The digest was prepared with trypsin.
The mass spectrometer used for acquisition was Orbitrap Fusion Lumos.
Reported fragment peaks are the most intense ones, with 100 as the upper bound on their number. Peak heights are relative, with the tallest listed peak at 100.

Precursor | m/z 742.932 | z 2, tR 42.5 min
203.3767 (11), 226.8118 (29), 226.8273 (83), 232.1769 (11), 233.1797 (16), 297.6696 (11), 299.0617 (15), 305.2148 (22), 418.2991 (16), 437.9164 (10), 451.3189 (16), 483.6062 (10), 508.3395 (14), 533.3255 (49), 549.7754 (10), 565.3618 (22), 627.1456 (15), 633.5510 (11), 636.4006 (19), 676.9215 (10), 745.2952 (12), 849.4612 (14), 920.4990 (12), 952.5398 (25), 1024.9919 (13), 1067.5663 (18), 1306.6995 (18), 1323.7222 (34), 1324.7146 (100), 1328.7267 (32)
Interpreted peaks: 451.3189 [y1 +K[+304.2071]] | 508.3395 [y2 +G] | 565.3618 [y3 +G] | 636.4006 [y4 +A] | 952.5398 [y7 +SQT] | 1067.5663 [y8 +D] | 418.2991 [b1 +[+304.2071]-I] | 533.3255 [b2 +D] | 849.4612 [b5 +SQT] | 920.4990 [b6 +A] | 305.2148 [whole tag]
Putative IDs: {"[+304.2071]-IDSQTAGGK[+304.2071]": "99%"}
Modifications: a TMTpro tag on the N-terminus and a TMTpro tag on K9 | Chemical formula: C51[13C]14H111N13[15N]4O21 | Share of listed intensity explained: 34% | Backbone bonds with an ion: 6 of 8 | Precursor neutral mass: 1483.849 Da | Stretches of unproven order: S3-T5